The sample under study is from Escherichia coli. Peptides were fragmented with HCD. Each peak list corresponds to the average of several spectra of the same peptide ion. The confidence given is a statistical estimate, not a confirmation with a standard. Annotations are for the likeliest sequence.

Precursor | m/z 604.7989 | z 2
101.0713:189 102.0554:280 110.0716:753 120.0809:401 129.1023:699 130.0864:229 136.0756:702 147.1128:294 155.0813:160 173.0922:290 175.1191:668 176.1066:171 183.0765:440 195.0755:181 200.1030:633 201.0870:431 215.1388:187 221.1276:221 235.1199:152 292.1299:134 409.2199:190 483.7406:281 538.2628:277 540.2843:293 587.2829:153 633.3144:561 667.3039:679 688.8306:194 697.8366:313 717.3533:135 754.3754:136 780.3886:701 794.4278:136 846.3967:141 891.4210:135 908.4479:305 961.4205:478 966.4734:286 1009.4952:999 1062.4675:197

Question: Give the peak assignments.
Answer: y1+ +R at 175.1191, y3+ +AY at 409.2199, y4+ +E at 538.2628, y5+ +E at 667.3039, y6+ +I at 780.3886, y7+ +Q at 908.4479, y8+ +T at 1009.4952, b2+ +AQ at 200.1030, y7-NH3+ at 891.4210, b2-NH3+ at 183.0765, EA-CO internal at 173.0922, EA internal at 201.0870, Q immonium at 101.0713, E immonium at 102.0554, Y immonium at 136.0756

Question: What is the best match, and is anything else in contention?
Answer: {"AQTQIEEAYR": "99%"}

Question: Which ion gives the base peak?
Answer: m/z 1009.4952 is assigned as y8+, that is, the last 8 residues (TQIEEAYR), charge 1+.

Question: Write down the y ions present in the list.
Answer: y1, y3, y4, y5, y6, y7 and y8.